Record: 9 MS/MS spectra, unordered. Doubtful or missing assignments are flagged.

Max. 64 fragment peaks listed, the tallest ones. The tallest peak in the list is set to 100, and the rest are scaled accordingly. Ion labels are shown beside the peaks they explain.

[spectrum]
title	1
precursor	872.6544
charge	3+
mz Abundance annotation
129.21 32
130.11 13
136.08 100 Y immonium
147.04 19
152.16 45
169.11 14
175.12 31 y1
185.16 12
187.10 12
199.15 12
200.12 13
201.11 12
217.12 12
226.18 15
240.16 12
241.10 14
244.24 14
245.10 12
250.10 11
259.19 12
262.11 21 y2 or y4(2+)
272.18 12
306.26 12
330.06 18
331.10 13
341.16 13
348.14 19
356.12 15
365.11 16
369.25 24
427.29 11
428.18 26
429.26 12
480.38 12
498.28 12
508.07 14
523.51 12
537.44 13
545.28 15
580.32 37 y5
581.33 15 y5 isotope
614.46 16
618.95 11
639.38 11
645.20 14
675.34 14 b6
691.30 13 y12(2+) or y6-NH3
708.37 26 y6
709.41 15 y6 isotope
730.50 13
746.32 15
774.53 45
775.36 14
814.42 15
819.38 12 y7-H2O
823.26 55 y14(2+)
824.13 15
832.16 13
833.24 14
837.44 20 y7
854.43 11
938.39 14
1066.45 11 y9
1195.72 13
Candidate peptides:
1. VEEDSDS[Phospho]ETYGEENDEQGNFSR - 35%
2. VEEDS[Phospho]DSETYGEENDEQGNFSR - 30%
3. VEEDSDSET[Phospho]YGEENDEQGNFSR - 30%
4. VEEDSDSETY[Phospho]GEENDEQGNFSR - 5%
Localization is not certain.

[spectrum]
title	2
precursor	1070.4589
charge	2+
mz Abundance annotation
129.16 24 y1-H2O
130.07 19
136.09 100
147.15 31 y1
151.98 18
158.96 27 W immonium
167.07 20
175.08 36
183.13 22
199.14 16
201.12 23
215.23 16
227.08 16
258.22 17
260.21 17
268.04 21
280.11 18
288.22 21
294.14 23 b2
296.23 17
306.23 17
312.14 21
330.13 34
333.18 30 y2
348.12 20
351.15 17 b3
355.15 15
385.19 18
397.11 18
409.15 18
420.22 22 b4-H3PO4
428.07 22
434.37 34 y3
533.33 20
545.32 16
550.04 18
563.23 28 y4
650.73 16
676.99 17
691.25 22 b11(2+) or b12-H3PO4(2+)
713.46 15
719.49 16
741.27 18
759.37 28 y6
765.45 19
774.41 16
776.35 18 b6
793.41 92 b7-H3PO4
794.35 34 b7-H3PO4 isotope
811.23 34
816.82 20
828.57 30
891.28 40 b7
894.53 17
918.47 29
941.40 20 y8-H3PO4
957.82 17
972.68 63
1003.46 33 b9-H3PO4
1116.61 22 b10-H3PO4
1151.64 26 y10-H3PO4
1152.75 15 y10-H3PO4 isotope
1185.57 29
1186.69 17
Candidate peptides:
1. HRGS[Phospho]EEDPLLS[Phospho]PVETWK - 99%

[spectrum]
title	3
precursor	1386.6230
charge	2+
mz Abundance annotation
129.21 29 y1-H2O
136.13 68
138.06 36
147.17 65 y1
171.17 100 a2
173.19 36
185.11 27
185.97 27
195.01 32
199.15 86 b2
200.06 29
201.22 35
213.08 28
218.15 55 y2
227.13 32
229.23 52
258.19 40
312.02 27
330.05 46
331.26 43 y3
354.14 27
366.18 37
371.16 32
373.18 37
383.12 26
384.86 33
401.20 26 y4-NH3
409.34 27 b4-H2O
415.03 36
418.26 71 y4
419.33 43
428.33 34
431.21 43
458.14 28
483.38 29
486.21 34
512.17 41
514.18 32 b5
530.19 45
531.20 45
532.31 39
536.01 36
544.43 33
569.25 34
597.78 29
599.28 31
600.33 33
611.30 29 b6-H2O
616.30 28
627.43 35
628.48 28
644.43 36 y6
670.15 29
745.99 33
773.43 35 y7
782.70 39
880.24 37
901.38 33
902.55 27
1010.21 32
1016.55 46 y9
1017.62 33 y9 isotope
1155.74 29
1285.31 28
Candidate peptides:
1. VVIDSDTEDSGS[Phospho]DENLDQELLSLAK - 30%
2. VVIDS[Phospho]DTEDSGSDENLDQELLSLAK - 25%
3. VVIDSDTEDS[Phospho]GSDENLDQELLSLAK - 20%
4. VVIDSDT[Phospho]EDSGSDENLDQELLSLAK - 20%
Localization is not certain.

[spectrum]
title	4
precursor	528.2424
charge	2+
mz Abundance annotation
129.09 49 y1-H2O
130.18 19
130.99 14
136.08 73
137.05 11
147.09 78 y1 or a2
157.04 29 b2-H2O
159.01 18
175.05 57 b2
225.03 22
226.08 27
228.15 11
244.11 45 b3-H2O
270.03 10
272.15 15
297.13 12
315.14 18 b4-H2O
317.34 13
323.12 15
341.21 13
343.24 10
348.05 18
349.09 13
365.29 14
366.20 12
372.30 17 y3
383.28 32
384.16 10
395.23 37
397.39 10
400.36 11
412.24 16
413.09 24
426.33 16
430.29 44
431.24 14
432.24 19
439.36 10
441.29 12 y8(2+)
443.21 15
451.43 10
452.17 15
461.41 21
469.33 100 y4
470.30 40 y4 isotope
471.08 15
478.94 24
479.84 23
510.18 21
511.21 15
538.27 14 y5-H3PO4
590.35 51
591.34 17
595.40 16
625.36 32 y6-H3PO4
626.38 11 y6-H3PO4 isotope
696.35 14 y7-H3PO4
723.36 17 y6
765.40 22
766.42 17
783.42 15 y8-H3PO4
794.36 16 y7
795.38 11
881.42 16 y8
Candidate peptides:
1. SSSASS[Phospho]PPKK - 95%
2. SSSAS[Phospho]SPPKK - 5%
Localization is not certain.

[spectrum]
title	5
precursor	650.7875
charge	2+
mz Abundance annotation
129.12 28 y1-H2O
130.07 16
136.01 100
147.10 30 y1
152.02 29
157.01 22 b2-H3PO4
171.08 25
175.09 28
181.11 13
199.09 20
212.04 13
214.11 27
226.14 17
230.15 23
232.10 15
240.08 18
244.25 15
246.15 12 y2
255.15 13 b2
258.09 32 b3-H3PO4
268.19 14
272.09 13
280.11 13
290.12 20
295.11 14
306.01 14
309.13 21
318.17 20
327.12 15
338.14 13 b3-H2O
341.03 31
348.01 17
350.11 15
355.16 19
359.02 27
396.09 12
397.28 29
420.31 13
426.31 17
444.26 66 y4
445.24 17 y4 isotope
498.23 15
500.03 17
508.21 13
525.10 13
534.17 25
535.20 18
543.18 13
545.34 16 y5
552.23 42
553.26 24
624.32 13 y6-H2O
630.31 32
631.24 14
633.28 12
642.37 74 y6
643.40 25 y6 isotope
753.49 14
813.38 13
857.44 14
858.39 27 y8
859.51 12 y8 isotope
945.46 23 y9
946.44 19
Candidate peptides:
1. SS[Phospho]TSSEPTPTVK - 35%
2. S[Phospho]STSSEPTPTVK - 25%
3. SSTS[Phospho]SEPTPTVK - 20%
4. SST[Phospho]SSEPTPTVK - 10%
Localization is not certain.

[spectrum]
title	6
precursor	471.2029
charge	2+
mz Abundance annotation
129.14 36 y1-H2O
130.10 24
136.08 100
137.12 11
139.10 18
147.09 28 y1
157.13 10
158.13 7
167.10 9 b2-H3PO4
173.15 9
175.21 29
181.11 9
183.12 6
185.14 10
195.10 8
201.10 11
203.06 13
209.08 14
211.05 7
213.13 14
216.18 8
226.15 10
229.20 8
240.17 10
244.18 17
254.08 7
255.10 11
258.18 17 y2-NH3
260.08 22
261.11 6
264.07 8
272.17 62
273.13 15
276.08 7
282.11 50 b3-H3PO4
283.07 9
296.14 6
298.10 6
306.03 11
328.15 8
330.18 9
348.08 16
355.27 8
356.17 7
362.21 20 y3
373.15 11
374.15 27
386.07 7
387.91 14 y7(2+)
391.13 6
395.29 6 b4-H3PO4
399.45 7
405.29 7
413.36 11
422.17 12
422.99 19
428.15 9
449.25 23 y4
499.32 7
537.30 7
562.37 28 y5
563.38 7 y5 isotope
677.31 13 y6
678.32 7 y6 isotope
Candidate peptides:
1. S[Phospho]PDLSSQK - 99%

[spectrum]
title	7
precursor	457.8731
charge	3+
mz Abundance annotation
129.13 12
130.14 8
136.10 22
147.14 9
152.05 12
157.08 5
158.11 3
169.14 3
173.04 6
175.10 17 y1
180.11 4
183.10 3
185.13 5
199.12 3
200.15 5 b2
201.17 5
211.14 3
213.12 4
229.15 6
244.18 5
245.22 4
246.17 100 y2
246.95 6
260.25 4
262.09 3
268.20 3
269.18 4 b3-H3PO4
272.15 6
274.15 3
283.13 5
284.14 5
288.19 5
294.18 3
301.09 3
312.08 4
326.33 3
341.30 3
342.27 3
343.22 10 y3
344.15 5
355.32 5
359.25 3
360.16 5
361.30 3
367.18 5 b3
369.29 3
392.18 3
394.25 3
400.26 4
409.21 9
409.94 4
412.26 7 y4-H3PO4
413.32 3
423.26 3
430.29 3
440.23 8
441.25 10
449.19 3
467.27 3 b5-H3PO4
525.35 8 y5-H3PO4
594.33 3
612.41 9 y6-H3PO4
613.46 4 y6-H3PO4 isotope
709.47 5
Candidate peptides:
1. AKS[Phospho]PTPSLS[Phospho]PAR - 45%
2. AKS[Phospho]PTPS[Phospho]LSPAR - 30%
3. AKS[Phospho]PT[Phospho]PSLSPAR - 10%
4. AKSPT[Phospho]PSLS[Phospho]PAR - 10%
Localization is not certain.

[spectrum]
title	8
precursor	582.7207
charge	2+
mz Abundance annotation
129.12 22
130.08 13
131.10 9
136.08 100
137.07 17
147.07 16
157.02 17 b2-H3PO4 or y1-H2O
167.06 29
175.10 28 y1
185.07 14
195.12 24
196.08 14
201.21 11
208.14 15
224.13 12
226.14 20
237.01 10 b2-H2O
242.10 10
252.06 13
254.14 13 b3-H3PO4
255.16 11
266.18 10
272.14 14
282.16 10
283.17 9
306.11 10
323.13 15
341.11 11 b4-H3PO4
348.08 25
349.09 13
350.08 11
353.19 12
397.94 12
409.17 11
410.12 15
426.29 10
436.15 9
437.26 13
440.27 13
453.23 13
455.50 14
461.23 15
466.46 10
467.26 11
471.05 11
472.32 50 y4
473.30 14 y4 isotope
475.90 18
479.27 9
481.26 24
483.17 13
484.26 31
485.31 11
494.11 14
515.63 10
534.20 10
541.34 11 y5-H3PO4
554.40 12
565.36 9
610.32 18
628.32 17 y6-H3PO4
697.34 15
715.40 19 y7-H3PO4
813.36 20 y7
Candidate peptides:
1. SS[Phospho]PSSS[Phospho]PSLR - 75%
2. S[Phospho]SPSSS[Phospho]PSLR - 15%
3. SS[Phospho]PSS[Phospho]SPSLR - 5%
Localization is not certain.

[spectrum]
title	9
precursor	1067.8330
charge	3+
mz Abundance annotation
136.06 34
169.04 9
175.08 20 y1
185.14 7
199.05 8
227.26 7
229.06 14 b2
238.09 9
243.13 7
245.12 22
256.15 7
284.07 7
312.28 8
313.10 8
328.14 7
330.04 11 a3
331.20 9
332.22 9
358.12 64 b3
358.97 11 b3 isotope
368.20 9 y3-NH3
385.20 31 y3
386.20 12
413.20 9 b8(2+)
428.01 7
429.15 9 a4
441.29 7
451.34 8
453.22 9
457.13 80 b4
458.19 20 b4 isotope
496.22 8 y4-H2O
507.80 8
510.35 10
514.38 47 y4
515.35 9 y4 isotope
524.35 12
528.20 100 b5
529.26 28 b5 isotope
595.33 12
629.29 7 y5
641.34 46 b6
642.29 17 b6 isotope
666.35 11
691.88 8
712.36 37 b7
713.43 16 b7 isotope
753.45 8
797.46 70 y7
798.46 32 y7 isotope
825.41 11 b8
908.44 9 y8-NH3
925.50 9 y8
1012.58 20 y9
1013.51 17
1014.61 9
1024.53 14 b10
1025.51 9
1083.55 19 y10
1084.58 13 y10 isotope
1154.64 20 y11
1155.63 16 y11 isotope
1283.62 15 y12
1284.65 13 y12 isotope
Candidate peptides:
1. [Acetyl]-ADEVALALQAAGS[Phospho]PSAAAAMEAASQPADEPLR - 80%
2. [Acetyl]-ADEVALALQAAGSPS[Phospho]AAAAMEAASQPADEPLR - 15%
Localization is not certain.

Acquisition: Species: Mus musculus. Spectra from Orbitrap Fusion Lumos. Fragment masses are of low resolution, good to about 0.5 m/z.